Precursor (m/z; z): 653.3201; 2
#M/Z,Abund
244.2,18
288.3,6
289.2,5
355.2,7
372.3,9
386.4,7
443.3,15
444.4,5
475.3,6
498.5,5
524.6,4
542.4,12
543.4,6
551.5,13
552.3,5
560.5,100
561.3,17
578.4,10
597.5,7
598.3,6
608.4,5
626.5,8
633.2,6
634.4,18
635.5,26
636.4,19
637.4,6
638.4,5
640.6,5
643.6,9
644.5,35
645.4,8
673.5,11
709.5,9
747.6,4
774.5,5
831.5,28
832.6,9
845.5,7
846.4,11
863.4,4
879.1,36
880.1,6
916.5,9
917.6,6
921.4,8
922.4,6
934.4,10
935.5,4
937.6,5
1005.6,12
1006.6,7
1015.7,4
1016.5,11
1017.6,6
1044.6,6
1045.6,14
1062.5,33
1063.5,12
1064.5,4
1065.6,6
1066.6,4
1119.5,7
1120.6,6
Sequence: SVNC(pam)GTMVAQPK (very likely)
Monoisotopic mass: 1304.6217 Da
Precursor error: +3.0 ppm
Bonds covered: 9 of 11
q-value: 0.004
Taxon: Mus musculus
Neutral mass: 1304.626 Da
Interpreted peaks: y(2) (244.2), y(3) (372.3), y(4) (443.3), y(5) (542.4), y(6) (673.5), y(7) (774.5), y(8) (831.5), y(9) (1005.6), y(10) (1119.5), y(10)(2+) (560.5), b(4) (475.3), b(6) (633.2), b(8) (863.4), b(9) (934.4), b(10) (1062.5), y(3)-17 (355.2), y(10)-18(2+) (551.5), b(8)-18 (845.5), b(8)-17 (846.4), b(9)-18 (916.5), b(10)-18 (1044.6), b(10)-17 (1045.6), precursor-18(2+) (644.5), y(4) iso1 (444.4), y(5) iso1 (543.4), y(8) iso1 (832.6), b(9) iso1 (935.5), y(9) iso1 (1006.6), b(10) iso1 (1063.5), y(10) iso1 (1120.6)

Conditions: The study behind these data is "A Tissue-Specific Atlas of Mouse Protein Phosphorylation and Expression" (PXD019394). Organism of origin: Mus musculus. Peptides were generated by digestion with trypsin. The instrument in this experiment was LTQ Orbitrap; ions were fragmented by CID. Low-resolution MS/MS; allow 0.5 m/z on fragment masses.